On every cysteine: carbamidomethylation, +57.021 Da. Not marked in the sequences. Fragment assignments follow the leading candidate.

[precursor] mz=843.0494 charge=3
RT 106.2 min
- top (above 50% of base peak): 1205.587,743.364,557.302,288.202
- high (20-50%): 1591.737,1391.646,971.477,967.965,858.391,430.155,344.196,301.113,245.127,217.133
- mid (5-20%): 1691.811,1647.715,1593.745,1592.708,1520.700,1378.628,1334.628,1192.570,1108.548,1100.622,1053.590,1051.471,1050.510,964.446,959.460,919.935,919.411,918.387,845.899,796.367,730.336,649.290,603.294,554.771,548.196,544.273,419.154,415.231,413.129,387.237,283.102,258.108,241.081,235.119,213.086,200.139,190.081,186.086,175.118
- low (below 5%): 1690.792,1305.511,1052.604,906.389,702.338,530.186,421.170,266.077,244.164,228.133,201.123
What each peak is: 175.118 (y1 +R), 288.202 (y2 +L), 557.302 (y5 +PGD), 743.364 (y7 +GE), 858.391 (y8 +D), 971.477 (y9 +I), 554.771 (y10++ +H), 1205.587 (y11 +P), 603.294 (y11++), 1334.628 (y12 +E), 1391.646 (y13 +G), 1520.700 (y14 +E), 1591.737 (y15 +A), 796.367 (y15++), 1690.792 (y16 +V), 845.899 (y16++), 967.965 (y18++ +PF), 301.113 (b3 +DGQ), 430.155 (b4 +E), 283.102 (b3-H2O), 413.129 (b4-NH3), 918.387 (b8-H2O), 1305.511 (b12-NH3), 186.086 (int. GQ), 217.133 (int. PF-CO), 235.119 (int. PH), 245.127 (int. PF), 258.108 (int. QE), 344.196 (int. PFV), 415.231 (int. PFVA), 421.170 (int. QEY), 544.273 (int. PFVAE), 649.290 (int. PHIDGE)
ID: DGQEYPFVAEGEPHIDGEPGDLR (very strong, 99%)
Share of listed intensity explained: 75%
Bonds covered: 16 of 22
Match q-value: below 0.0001
Observed mass: 2526.126 Da

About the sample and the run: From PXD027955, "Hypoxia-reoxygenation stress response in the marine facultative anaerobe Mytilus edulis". In terms of species, the sample is from Mytilus edulis. Recorded for this sample: material: digestive gland mitochondria; extract: phosphoprotein enrichment; treatment: hypoxia-reoxygenation (10 min anoxia, 15 min reoxygenation). The proteins underwent trypsin digestion. The instrument in this experiment was Q Exactive.